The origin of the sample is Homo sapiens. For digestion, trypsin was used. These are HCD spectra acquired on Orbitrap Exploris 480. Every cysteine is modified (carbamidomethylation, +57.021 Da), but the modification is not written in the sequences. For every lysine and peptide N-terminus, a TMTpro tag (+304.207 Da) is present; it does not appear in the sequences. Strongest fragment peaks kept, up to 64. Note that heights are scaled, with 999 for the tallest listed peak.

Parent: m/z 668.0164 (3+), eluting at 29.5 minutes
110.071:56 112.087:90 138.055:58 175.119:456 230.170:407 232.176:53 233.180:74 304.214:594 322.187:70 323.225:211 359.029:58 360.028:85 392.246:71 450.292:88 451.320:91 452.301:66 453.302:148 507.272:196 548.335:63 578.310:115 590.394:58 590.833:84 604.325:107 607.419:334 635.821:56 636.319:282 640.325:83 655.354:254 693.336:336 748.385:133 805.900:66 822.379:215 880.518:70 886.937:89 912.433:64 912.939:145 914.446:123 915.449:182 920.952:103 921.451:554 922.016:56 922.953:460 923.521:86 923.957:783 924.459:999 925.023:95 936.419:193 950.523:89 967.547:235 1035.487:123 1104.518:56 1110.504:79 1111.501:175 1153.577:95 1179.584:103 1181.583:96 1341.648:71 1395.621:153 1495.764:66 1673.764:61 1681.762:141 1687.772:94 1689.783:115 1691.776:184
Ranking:
* SDADENVSASDKR, probability 99%
Molecular formula: C69[13C]14H138N20[15N]4O32 | Monoisotopic mass: 2001.0260 Da | Explained intensity: 36% | Backbone bonds with an ion: 10 of 12 | Protein: DNA repair protein RAD50 (RAD50, Q92878) | Position in protein: 1167-1179 | Taxon: Homo sapiens | Residues whose order the peaks leave open: A9-D11
Assignments: y1 175.12, y2 607.42, y2++ 304.21, y5 880.52, y6 967.55, y8++ 590.83, y9++ 655.35, y11 1495.76, y11++ 748.39, y12++ 805.90, b1 392.25, b2 507.27, b3 578.31, b4 693.34, b5 822.38, b6 936.42, b7 1035.49, b11 1395.62, y2-NH3 590.39, y6-NH3 950.52, b8-H2O 1104.52, imm(R-NH3) 112.09